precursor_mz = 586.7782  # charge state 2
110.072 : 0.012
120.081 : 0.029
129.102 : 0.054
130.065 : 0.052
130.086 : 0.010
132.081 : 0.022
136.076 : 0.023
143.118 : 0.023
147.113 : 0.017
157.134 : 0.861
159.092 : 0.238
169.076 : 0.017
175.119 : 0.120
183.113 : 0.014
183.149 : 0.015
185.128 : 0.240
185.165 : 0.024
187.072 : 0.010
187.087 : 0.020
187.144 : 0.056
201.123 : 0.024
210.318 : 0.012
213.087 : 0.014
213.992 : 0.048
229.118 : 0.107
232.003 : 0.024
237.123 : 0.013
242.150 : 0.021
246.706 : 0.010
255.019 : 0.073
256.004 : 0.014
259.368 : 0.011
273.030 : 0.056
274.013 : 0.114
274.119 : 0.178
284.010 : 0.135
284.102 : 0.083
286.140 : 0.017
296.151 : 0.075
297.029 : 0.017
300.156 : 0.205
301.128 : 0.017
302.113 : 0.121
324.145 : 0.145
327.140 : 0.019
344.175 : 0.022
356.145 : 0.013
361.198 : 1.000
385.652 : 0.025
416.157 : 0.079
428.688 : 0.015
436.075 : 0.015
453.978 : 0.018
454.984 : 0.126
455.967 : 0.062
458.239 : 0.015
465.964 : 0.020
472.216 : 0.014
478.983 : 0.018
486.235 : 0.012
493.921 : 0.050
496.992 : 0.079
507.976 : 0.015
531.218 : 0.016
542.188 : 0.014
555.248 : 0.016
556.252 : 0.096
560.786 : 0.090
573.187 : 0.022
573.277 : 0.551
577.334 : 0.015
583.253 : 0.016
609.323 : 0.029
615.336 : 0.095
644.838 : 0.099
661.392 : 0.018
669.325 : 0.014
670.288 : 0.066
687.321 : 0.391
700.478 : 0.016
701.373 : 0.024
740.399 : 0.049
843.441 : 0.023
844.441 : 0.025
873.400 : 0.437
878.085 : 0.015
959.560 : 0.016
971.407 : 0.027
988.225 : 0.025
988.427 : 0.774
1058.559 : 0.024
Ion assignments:
- y2+, 361.198
- a2+, 157.134
- y7+, 988.427
- y4+, 573.277
- y6+, 873.400
- y5+, 687.321
- b2+, 185.128
- imm(W), 159.092
- b3+, 300.156
- internal DW-CO, 274.119
- internal DW, 302.113
- y1+, 175.119
- internal ID, 229.118
- y4-NH3+, 556.252
- internal DWN, 416.157
- y5-NH3+, 670.288
- y7-NH3+, 971.407
- internal ID-CO, 201.123
- y2-NH3+, 344.175
- internal WN, 301.128
- b5-NH3+, 583.253
- y6-NH3++, 428.688
- a4+, 458.239
- internal PD, 213.087
- b4+, 486.235
Peptide: AIDWNPDWR - confident
PTMs: none
Formula: C54H73N15O15
Calculated monoisotopic mass: 1171.5411 Da
Organism: Homo sapiens
Precursor neutral mass: 1171.542 Da

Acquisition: Derived from Homo sapiens. Dissociation method: HCD.